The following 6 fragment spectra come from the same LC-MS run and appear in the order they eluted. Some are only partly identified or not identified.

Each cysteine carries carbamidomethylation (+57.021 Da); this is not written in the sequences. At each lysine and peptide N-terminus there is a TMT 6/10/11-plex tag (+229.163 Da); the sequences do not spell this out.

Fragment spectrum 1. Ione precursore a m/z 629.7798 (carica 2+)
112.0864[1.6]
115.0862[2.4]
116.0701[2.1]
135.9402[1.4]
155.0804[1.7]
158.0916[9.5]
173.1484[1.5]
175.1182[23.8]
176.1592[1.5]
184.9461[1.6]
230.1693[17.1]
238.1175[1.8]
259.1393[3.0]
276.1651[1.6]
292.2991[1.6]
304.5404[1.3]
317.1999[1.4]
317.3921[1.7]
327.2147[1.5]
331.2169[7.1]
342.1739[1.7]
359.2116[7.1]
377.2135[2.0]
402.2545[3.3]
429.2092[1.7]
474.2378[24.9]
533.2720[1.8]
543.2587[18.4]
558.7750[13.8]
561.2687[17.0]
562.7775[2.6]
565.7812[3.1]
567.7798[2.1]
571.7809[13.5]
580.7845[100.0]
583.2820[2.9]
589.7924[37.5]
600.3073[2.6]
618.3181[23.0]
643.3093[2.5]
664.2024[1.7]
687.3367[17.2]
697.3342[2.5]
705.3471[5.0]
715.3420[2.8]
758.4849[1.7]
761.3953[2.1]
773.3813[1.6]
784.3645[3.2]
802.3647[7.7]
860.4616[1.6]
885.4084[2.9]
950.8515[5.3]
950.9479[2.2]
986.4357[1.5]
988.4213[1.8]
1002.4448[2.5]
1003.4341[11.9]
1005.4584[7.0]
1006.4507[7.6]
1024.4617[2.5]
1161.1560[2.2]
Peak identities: 175.12 is y1, 276.17 is y2, 377.21 is y3, 618.32 is y6, 359.21 is b1, 474.24 is b2, 158.09 is y1-NH3, 259.14 is y2-NH3, 600.31 is y6-H2O, 687.34 is y7-H3PO4, 802.36 is y8-H3PO4, 543.26 is b3-H3PO4, 697.33 is b5-H3PO4, 784.36 is b6-H3PO4, 885.41 is b7-H3PO4, 331.22 is a1, 580.78 is p-H3PO4++, 155.08 is internal-PG, 112.09 is immonium R-NH3, 230.17 is cleaved tag
Likeliest peptide: EDS[+79.9663]PGSTTR, medium, 65% or EDSPGS[+79.9663]TTR, very low, 35%
Species: Chlamydomonas reinhardtii

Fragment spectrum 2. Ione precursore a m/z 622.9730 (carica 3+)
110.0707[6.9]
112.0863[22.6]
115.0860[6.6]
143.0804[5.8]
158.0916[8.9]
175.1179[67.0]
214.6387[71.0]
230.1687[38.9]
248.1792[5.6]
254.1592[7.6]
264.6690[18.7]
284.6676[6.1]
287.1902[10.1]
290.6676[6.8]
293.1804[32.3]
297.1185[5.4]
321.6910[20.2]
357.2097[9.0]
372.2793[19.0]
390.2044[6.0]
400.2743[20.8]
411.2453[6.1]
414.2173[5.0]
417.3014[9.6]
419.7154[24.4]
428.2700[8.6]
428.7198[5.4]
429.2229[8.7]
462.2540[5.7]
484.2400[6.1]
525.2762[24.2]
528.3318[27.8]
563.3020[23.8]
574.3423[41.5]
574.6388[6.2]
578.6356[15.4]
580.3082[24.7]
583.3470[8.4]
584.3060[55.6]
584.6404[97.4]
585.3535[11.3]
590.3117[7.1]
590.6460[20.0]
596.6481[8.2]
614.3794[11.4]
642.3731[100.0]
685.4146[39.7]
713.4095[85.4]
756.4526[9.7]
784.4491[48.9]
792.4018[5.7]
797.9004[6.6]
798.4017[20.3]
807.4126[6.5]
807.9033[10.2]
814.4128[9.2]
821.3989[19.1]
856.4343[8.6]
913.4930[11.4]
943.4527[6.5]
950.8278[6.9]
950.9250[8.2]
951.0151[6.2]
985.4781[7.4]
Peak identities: 175.12 is y1, 428.27 is y3, 214.64 is y3++, 287.19 is b1, 400.27 is b2, 528.33 is b3, 585.35 is b4, 642.37 is b5, 713.41 is b6, 784.45 is b7, 913.49 is b8, 158.09 is y1-NH3, 411.25 is y3-NH3, 856.43 is y9-H3PO4, 428.72 is y9-H3PO4++, 985.48 is y10-H3PO4, 797.90 is b16-H3PO4++, 372.28 is a2, 614.38 is a5, 685.41 is a6, 756.45 is a7, 590.31 is p-H3PO4+++, 115.09 is internal-AA-CO, 143.08 is internal-AA, 254.16 is internal-PR, 112.09 is immonium R-NH3, 230.17 is cleaved tag
Likeliest peptide: GLQGGAAEGGGSST[+79.9663]PRR, medium, 80% or GLQGGAAEGGGS[+79.9663]STPRR, very low, 10% or GLQGGAAEGGGSS[+79.9663]TPRR, very low, 10%
Species: Chlamydomonas reinhardtii

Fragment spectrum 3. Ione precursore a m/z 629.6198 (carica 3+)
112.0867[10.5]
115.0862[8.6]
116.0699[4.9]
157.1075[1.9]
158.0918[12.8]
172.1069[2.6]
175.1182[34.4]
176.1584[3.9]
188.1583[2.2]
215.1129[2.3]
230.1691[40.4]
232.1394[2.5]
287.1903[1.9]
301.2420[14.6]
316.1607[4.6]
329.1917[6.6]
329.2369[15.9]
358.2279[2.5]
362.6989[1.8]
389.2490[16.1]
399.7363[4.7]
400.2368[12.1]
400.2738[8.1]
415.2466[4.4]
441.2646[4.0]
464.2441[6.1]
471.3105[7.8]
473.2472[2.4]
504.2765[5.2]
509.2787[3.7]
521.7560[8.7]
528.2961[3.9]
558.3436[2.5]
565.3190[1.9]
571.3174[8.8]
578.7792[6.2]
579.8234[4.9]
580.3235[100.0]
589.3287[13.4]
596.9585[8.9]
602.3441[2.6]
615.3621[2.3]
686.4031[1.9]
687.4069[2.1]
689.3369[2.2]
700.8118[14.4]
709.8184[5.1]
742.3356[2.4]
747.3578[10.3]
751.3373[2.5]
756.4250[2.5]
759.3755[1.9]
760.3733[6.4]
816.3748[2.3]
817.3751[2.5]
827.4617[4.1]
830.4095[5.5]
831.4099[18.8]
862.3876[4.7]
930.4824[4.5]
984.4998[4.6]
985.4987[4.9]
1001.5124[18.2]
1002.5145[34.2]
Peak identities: 175.12 is y1, 389.25 is y3, 504.28 is y4, 747.36 is y6, 862.39 is y7, 287.19 is b1, 358.23 is b2, 157.11 is y1-H2O, 158.09 is y1-NH3, 441.26 is b3-H3PO4, 528.30 is b4-H3PO4, 464.24 is b8-H3PO4++, 521.76 is b9-H3PO4++, 578.78 is b10-H3PO4++, 700.81 is b12-H3PO4++, 751.34 is b13-H3PO4++, 596.96 is p-H3PO4+++, 112.09 is immonium R-NH3, 230.17 is cleaved tag
Likeliest peptide: GAT[+79.9663]SGRADDNEDTIR, medium, 80% or GATS[+79.9663]GRADDNEDTIR, very low, 20%
Species: Chlamydomonas reinhardtii

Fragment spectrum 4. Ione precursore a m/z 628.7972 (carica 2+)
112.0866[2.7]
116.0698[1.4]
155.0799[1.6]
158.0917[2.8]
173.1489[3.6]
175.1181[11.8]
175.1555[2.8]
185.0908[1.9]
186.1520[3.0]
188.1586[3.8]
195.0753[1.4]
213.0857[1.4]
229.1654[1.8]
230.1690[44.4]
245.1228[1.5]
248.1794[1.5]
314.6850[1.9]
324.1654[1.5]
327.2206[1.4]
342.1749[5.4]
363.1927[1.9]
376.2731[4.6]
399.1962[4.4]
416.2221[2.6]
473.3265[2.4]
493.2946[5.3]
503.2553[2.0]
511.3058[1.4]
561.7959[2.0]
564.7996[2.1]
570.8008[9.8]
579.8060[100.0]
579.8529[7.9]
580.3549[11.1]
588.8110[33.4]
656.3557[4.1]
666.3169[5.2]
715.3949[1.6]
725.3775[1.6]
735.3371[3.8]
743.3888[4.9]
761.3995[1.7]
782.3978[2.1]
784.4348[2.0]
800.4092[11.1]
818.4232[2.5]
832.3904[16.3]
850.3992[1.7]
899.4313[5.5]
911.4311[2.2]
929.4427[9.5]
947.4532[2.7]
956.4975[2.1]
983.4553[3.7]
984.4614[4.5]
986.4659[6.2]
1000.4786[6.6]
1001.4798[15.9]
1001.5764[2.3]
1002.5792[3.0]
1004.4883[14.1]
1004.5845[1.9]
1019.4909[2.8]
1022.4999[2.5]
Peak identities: 175.12 is y1, 416.22 is y4, 503.26 is y5, 666.32 is y6, 327.22 is b1, 158.09 is y1-NH3, 245.12 is y2-NH3, 342.17 is y3-NH3, 399.20 is y4-NH3, 735.34 is y7-H3PO4, 832.39 is y8-H3PO4, 493.29 is b3-H3PO4, 656.36 is b4-H3PO4, 743.39 is b5-H3PO4, 800.41 is b6-H3PO4, 579.81 is p-H3PO4++, 155.08 is internal-GP, 185.09 is internal-PS, 112.09 is immonium R-NH3, 230.17 is cleaved tag
Likeliest peptide: PPS[+79.9663]YSGPSR, high, 99%
Calculated mass: 1255.5801 Da; Error: -0.2 ppm; Bond coverage: 5 of 8; Species: Chlamydomonas reinhardtii; Order taken from the database: P2-S3, G6-S8

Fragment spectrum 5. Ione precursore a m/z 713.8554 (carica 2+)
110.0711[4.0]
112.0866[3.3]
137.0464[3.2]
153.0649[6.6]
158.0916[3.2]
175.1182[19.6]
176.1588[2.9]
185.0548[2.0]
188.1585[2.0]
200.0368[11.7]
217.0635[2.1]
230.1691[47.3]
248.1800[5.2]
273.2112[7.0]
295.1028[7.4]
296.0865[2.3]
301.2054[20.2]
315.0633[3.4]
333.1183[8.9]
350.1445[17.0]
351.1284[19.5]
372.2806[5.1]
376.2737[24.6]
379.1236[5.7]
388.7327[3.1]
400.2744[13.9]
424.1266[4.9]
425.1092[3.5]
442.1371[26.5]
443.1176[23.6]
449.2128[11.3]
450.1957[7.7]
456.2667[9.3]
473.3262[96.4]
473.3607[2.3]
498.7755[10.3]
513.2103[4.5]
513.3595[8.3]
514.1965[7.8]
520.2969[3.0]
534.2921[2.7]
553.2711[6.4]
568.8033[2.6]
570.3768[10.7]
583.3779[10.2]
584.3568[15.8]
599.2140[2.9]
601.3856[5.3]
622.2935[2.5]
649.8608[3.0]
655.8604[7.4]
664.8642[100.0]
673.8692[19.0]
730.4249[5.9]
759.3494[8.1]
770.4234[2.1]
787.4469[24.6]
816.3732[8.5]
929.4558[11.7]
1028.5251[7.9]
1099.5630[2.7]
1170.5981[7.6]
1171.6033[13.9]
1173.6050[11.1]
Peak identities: 175.12 is y1, 553.27 is y5, 301.21 is b1, 400.27 is b2, 513.36 is b3, 570.38 is b4, 158.09 is y1-NH3, 622.29 is y6-H3PO4, 759.35 is y7-H3PO4, 816.37 is y8-H3PO4, 929.46 is y9-H3PO4, 1028.53 is y10-H3PO4, 388.73 is b6-H3PO4++, 498.78 is b8-H3PO4++, 534.29 is b9-H3PO4++, 273.21 is a1, 372.28 is a2, 664.86 is p-H3PO4++, 110.07 is immonium H, 112.09 is immonium R-NH3, 230.17 is cleaved tag
Likeliest peptide: AVLGHS[+79.9663]YGASR, high, 99%
Calculated mass: 1425.6969 Da; Error: -0.4 ppm; Bond coverage: 6 of 10; Order taken from the database: H5-S6, Y7-S10

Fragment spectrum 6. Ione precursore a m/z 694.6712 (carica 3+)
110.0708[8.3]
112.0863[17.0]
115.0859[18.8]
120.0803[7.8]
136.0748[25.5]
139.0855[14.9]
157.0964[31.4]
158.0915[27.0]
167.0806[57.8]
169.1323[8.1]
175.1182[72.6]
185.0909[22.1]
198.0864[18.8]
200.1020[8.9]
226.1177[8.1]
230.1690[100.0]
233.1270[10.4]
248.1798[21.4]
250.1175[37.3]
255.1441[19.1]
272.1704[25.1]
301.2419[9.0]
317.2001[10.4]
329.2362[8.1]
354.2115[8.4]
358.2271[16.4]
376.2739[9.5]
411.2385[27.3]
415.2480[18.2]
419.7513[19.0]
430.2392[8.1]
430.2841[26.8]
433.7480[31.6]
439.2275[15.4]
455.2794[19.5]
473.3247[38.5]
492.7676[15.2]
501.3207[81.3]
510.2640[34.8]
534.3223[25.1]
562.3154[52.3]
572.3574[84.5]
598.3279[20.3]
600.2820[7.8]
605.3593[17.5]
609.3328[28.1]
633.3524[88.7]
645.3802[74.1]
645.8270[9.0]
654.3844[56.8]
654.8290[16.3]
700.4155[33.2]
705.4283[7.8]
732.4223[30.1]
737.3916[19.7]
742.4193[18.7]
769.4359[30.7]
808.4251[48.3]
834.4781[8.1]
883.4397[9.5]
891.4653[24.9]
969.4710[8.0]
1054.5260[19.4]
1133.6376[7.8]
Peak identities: 175.12 is y1, 439.23 is y3, 510.26 is y4, 609.33 is y5, 737.39 is y6, 808.43 is y7, 317.20 is b1, 430.28 is b2, 501.32 is b3, 572.36 is b4, 700.42 is b5, 158.09 is y1-NH3, 891.47 is y8-CH4SO, 1054.53 is y9-CH4SO, 769.44 is b6-H3PO4, 473.32 is a3, 112.09 is immonium R-NH3, 136.07 is immonium Y, 230.17 is cleaved tag
Likeliest peptide: SLAAQS[+79.9663]PYM[+15.9949]AQVATYR, high, 98%
Calculated mass: 2080.9856 Da; Error: +3.0 ppm; Bond coverage: 11 of 15; Species: Chlamydomonas reinhardtii; Order taken from the database: S6-M9, T14-Y15

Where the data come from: The material is from Chlamydomonas reinhardtii. The sample: method: TMT 6-plex, Q Exactive Plus. The protease used was trypsin. Fragmentation was carried out by HCD.